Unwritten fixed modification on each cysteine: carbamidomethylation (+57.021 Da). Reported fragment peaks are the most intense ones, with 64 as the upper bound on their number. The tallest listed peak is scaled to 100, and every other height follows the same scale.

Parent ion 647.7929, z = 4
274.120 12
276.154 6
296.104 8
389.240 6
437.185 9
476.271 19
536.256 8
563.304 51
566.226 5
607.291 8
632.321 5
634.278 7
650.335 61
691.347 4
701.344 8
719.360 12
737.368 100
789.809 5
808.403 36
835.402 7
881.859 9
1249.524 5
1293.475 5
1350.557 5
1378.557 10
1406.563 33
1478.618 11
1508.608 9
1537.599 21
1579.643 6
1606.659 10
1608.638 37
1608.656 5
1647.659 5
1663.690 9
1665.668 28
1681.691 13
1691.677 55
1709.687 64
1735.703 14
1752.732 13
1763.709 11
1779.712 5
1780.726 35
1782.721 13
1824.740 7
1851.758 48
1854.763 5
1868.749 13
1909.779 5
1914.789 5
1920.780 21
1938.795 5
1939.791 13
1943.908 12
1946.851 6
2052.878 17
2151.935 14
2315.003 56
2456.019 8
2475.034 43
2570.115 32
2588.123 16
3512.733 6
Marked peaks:
  276.154 y2 +EK
  389.240 y3 +L
  476.271 y4 +S
  563.304 y5 +S
  650.335 y6 +S
  737.368 y7 +S
  808.403 y8 +A
  1606.659 y15
  1868.749 y17 +DF
  2052.878 y19 +AL
  2151.935 y20 +V
  2315.003 y21 +Y
  2475.034 y22 +C
  274.120 b2 +LC
  437.185 b3 +Y
  536.256 b4 +V
  607.291 b5 +A
  835.402 b7 +LD
  1406.563 b11
  1537.599 b12 +M
  1608.656 b13 +A
  1709.687 b14 +T
  1780.726 b15 +A
  1851.758 b16 +A
  1938.795 b17 +S
  632.321 y6-H2O
  719.360 y7-H2O
  1735.703 y16-H2O
  1691.677 b14-H2O
  1763.709 b15-NH3
  1920.780 b17-H2O
  1681.691 a14
  1752.732 a15
  2588.123 prec
Sequence: LCYVALDFEQEMATAASSSSLEK with a potassium ion in place of a proton (+37.956 Da) (unlocalised)
Assignment confidence: fairly confident
Measured neutral mass: 2587.142 Da

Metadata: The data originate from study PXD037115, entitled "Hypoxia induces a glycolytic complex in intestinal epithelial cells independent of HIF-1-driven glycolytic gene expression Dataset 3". Species: Homo sapiens. Conditions of this sample: strain: Caco-2; material: cells. Protease for the digest: trypsin. Instrument: Q Exactive. The software merged each recognised isotope cluster into one peak at charge 1.